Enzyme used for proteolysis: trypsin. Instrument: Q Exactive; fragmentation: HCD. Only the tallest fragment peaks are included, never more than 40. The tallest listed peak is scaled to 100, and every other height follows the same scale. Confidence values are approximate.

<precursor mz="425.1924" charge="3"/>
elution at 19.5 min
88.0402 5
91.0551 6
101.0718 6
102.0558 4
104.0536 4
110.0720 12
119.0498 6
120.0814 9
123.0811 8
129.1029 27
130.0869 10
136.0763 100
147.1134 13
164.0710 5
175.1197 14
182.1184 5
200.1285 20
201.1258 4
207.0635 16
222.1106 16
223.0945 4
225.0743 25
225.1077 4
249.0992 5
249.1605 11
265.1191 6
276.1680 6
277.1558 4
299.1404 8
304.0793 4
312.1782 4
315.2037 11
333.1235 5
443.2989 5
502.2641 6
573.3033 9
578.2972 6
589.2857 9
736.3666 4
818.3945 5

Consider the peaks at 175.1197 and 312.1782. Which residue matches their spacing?
A difference of 137.0585 is observed; it matches histidine (H), residue mass 137.0589.

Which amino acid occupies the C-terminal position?
R, that is, arginine.

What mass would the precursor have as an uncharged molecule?
1272.555 Da, found by subtracting 1.00728 from the m/z and multiplying the difference by 3.

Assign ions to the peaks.
175.1197 y1
312.1782 y2
589.2857 y4
818.3945 y6
299.1404 a2
101.0718 imm(Q)
102.0558 imm(E)
110.0720 imm(H)
136.0763 imm(Y)

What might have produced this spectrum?
YYETQYNHR, 99%